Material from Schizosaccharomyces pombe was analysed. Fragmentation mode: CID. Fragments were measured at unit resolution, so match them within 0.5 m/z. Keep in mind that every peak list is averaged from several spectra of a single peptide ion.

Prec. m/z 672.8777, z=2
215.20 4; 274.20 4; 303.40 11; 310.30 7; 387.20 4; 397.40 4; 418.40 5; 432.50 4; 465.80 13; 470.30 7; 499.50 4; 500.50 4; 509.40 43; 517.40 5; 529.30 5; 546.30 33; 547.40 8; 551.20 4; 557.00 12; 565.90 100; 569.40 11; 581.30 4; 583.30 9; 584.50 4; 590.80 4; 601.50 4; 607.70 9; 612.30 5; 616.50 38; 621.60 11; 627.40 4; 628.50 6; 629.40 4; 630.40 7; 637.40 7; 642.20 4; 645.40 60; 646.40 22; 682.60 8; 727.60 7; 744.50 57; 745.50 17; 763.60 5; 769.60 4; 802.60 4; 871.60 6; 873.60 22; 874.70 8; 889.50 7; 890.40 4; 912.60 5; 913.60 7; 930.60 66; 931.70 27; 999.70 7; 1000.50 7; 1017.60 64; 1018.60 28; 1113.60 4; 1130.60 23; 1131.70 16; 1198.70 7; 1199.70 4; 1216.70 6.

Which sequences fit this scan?
LTISGEVVNERK (0.99)

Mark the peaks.
303.40 y2 +RK | 546.30 y4 +NE | 645.40 y5 +V | 744.50 y6 +V | 873.60 y7 +E | 930.60 y8 +G | 465.80 y8^2+ | 1017.60 y9 +S | 509.40 y9^2+ | 1130.60 y10 +I | 565.90 y10^2+ | 616.50 y11^2+ +T | 215.20 b2 +LT | 601.50 b6 | 913.60 b9 +VVN | 1198.70 b11 +ER | 529.30 y4-NH3 | 627.40 y5-H2O | 912.60 y8-H2O | 1000.50 y9-NH3 | 1113.60 y10-NH3 | 557.00 y10-H2O^2+ | 310.30 b3-H2O | 397.40 b4-H2O | 583.30 b6-H2O | 547.40 y4 isotope | 646.40 y5 isotope | 745.50 y6 isotope | 874.70 y7 isotope | 931.70 y8 isotope | 1018.60 y9 isotope | 1131.70 y10 isotope | 1199.70 b11 isotope

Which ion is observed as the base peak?
You are looking at y10^2+ at m/z 565.90, which corresponds to the last 10 residues (ISGEVVNERK), charge 2+.

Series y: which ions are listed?
y2, y4, y5, y6, y7, y8, y9, y10 and y11.

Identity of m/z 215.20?
m/z 215.20 = b2; the first 2 residues (LT), charge 1+.

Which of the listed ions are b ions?
b2, b6, b9 and b11.